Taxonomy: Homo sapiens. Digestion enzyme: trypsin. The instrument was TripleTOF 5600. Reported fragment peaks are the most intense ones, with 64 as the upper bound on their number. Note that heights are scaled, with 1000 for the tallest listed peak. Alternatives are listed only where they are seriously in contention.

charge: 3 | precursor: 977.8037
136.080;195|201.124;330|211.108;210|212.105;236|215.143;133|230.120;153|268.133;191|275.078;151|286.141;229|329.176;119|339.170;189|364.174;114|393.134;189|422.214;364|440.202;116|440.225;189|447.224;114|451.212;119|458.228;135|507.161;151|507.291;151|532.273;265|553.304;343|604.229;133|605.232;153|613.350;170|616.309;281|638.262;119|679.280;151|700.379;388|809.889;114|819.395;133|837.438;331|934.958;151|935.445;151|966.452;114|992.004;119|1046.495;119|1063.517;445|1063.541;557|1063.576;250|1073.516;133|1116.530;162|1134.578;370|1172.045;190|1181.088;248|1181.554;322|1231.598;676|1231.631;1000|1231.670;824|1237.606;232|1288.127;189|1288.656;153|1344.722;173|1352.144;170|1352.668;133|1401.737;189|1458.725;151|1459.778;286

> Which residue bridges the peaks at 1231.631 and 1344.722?
Peak-to-peak difference 113.091; matches leucine or isoleucine (L/I), residue mass 113.084.

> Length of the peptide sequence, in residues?
The peptide has 27 residues.

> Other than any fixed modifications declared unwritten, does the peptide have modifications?
The answer is yes: carbamidomethylation on C13.

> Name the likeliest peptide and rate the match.
EVGATIESYISYC(+57.02)GGLPAPEHSNNPLR (99%)

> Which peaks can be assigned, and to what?
1231.631 y11, 1063.541 b10, 700.379 y6, 1134.578 y10, 553.304 b6-H2O, 837.438 y7, 201.124 a2, 616.309 y11++, 532.273 y9++, 212.105 internal NP, 1237.606 y22++, 286.141 b3, 211.108 b2-H2O, 136.080 imm Y, 268.133 b3-H2O, 1172.045 y21-H2O++, 339.170 b4-H2O, 1288.127 y23++, 1401.737 y13, 1344.722 y12, 613.350 y5, 1352.144 y25++, 1116.530 b21++, 934.958 y17++, 458.228 b5, 215.143 internal TI, 1046.495 y9-NH3, 809.889 y15++

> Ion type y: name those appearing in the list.
y5, y6, y7, y9, y10, y11, y12, y13, y15, y17, y22, y23 and y25.

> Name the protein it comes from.
Alpha-aminoadipic semialdehyde synthase, mitochondrial (AASS, Q9UDR5), residues 621 to 647.

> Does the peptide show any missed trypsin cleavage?
There are none.

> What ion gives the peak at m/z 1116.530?
Ion: b21++. m/z: 1116.530. Corresponds to the first 21 residues (EVGATIESYISYCGGLPAPEH), charge 2+.